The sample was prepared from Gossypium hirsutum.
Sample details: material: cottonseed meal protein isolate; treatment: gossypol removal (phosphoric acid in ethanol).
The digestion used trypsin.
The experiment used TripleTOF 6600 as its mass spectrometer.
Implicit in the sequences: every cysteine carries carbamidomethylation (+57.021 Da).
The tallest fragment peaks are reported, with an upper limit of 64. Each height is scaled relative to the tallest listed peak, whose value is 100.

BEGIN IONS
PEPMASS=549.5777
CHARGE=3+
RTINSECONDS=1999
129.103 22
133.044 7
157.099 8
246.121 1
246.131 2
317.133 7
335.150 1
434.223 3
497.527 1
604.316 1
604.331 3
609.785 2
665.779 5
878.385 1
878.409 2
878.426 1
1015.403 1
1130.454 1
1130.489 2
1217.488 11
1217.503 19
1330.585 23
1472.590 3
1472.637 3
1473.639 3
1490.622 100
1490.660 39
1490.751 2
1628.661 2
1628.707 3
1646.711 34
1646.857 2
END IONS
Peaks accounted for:
- 1490.622: y12
- 1330.585: y11
- 129.103: a2
- 1217.503: y10
- 157.099: b2
- 317.133: b3
- 133.044: C(cam) immonium
- 434.223: y3
- 1472.590: b13
- 1473.639: y12-NH3
- 1472.637: y12-H2O
- 604.331: y5
- 1130.489: y9
- 878.409: y7
- 335.150: y2
Potential peptides:
#1 GVCLSDHNCGLVCR, 0.99
PTMs: only the fixed ones
Precursor error: -0.6 ppm
Bonds covered: 9 of 13
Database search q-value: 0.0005
Order not shown by the fragments: G1-V2, D6-H7, N8-C9, G10-L11